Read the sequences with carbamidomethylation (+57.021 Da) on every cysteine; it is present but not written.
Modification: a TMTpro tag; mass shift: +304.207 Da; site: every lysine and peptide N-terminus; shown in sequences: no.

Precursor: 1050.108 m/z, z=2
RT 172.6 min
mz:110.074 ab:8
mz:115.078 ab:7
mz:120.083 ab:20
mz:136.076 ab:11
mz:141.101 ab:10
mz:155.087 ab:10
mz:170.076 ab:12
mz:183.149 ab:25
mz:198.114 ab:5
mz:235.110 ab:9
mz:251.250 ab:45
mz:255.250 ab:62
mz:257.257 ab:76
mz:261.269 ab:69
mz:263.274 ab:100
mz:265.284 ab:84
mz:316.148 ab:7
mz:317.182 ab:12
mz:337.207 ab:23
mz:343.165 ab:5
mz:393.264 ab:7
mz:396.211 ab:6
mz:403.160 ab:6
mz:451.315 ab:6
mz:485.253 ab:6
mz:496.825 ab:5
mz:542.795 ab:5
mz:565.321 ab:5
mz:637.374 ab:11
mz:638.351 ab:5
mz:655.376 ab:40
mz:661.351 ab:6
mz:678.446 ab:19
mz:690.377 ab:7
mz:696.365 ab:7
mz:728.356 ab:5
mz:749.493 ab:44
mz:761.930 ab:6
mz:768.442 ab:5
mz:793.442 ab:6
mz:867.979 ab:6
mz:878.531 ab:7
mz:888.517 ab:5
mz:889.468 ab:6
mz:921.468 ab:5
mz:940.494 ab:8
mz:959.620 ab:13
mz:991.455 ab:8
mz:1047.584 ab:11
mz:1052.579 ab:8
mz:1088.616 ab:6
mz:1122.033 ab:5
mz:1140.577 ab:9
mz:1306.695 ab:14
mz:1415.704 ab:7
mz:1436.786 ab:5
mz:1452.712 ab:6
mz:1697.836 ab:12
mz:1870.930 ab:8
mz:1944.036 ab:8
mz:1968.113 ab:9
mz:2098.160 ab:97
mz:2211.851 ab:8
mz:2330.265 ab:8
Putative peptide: LFLAPLPSSDVPLGQQL (toss-up)
Precursor neutral mass: 2098.201 Da
Ion assignments:
mz,ion
120.083,F immonium
638.351,y6-NH3
655.376,y6
678.446,b3
749.493,b4
959.620,b6
1140.577,y11
1968.113,b16

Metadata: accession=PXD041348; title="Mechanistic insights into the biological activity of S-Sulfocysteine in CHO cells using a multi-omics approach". The sample under study is from Cricetulus griseus. Sample details: run type: fraction series; strain: CHO-K1 GS; material: cells; extract: tryptic peptides, high pH reversed-phase fraction; fraction: fraction 4. The protein sample was treated with trypsin for digestion. Analysis was carried out on timsTOF Pro.